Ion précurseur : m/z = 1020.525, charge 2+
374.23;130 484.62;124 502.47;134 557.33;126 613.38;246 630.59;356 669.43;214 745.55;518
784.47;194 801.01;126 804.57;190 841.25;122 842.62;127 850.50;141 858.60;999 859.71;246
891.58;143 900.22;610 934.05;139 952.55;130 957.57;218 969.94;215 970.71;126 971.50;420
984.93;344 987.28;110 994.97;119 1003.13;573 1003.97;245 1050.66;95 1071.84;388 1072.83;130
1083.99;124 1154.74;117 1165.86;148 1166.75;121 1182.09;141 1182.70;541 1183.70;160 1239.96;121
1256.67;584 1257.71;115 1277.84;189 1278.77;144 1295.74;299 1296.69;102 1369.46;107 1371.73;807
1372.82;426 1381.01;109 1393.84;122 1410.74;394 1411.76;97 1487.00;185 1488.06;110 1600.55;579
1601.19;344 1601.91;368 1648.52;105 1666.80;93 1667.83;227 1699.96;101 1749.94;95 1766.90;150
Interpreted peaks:
- y3 +VQK, 374.23
- y4 +Q, 502.47
- y5 +Q, 630.59
- y6 +D, 745.55
- y7 +L, 858.60
- y8 +V, 957.57
- y9 +N, 1071.84
- y11 +GQ, 1256.67
- y12 +N(+0.98), 1371.73
- y13 +D, 1487.00
- y14 +N, 1600.55
- y14++, 801.01
- y15 +V, 1699.96
- y15++, 850.50
- y16++ +V, 900.22
- b6, 669.43
- b7 +N(+0.98), 784.47
- b11, 1182.70
- b12 +L, 1295.74
- b13 +D, 1410.74
- b15 +QQ, 1666.80
- y5-NH3, 613.38
- b9-NH3, 952.55
- b12-H2O, 1277.84
- b13-NH3, 1393.84
- y7 isotope, 859.71
- y9 isotope, 1072.83
- b11 isotope, 1183.70
- y11 isotope, 1257.71
- b12-H2O isotope, 1278.77
- b12 isotope, 1296.69
- y12 isotope, 1372.82
- b13 isotope, 1411.76
- y13 isotope, 1488.06
Top candidate: IQVVNDN(+0.98)GQNVLDQQVQK
Estimated confidence: 0.99
Mods: deamidation on N7; Share of listed intensity explained: 64%; Cleavages seen: 13 of 17; Species: Arabidopsis thaliana; Precursor neutral mass: 2039.035 Da; Order not shown by the fragments: I1-Q2, G8-Q9, V16-K18

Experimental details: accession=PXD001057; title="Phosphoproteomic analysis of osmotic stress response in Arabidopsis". Source organism: Arabidopsis thaliana. Conditions of this sample: strain: Columbia-0; genotype: wild type; time: 10 d growth, 5 min treatment; medium: modified Murashige and Skoog liquid medium with 1% sucrose; extract: soluble fraction, phosphopeptides enriched by TiO2; fraction: SCX fraction 7. The data come from LTQ Orbitrap. Fragment tolerance: 0.5 m/z.